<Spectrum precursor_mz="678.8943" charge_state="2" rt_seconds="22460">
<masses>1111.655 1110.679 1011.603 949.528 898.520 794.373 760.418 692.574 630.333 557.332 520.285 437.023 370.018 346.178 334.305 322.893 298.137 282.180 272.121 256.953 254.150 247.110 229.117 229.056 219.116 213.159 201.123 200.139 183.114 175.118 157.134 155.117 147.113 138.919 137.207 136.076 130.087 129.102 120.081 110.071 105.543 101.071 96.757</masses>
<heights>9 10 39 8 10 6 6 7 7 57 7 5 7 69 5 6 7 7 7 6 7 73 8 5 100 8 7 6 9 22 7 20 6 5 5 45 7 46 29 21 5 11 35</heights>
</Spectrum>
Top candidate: M(ox)VVLDLIPEAIK, fairly high, 90%
Mass error: +0.5 ppm | Intensity explained: 60% | Source protein: MAGUK p55 subfamily member 2 (TRIADDRAFT_63748, B3RRY4) | Location: 456-467 | Observed mass: 1355.774 Da | Residues the ladder does not order: M1-V2, D5-I7, P8-I11
Explained peaks: 129.102 y1-H2O; 130.087 y1-NH3; 147.113 y1; 183.114 b2-CH4SO; 201.123 int. LD-CO; 213.159 int. VL; 219.116 a2; 229.117 int. LD; 247.110 b2; 282.180 b3-CH4SO; 298.137 int. PEA; 346.178 b3; 557.332 y5; 898.520 y8; 1011.603 y9; 1110.679 y10

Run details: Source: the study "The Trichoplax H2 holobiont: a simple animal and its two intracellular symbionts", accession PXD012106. The sample was sourced from Trichoplax sp. H2. The sample: material: whole animals. Proteins were subjected to digestion with trypsin. Fragmentation was carried out by HCD, with Q Exactive as the instrument.